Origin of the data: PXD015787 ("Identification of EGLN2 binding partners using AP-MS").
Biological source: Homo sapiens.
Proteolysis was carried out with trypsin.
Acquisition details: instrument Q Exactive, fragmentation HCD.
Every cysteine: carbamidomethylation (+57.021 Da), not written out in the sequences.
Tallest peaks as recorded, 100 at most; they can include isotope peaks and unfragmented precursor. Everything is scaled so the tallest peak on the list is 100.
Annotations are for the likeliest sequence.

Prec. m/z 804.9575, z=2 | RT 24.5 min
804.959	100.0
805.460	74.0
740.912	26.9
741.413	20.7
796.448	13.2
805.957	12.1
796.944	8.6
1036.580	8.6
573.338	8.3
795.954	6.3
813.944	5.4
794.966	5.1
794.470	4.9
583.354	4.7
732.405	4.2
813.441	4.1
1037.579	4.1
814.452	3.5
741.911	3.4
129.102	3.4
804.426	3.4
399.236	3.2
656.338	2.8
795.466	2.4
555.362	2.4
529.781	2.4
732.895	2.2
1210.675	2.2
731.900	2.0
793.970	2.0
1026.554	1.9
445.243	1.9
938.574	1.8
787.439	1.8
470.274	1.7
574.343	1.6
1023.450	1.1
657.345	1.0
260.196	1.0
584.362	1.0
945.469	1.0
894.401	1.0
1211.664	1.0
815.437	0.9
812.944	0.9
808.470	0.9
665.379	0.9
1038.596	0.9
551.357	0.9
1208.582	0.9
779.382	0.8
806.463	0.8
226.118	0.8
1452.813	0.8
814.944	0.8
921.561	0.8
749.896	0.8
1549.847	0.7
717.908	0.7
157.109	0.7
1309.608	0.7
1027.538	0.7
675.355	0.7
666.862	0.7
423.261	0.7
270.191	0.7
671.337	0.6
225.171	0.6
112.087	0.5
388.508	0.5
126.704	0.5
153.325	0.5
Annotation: 804.959 precursor²⁺; 805.460 precursor²⁺ isotope; 796.448 precursor-NH3²⁺; 805.957 precursor²⁺ 2nd isotope; 796.944 precursor-NH3²⁺ isotope; 795.954 precursor-H2O²⁺; 583.354 b5; 129.102 y1-H2O; 399.236 b3; 555.362 a5; 529.781 b9²⁺; 1210.675 y10; 731.900 b12²⁺; 1026.554 y8; 470.274 b4; 260.196 y2; 584.362 b5 isotope; 808.470 b7; 551.357 y4; 806.463 precursor²⁺ 3rd isotope; 1452.813 y12; 921.561 b8; 717.908 y12-H2O²⁺; 675.355 b11²⁺; 666.862 b11-NH3²⁺; 423.261 y3; 270.191 b2; 671.337 y5-NH3; 112.087 imm. R-NH3
Top hit: RIEAIPQIDKYLK plus a sodium ion in place of a proton (+21.982 Da), site not determined
Probability correct: 0.90
Competing matches: none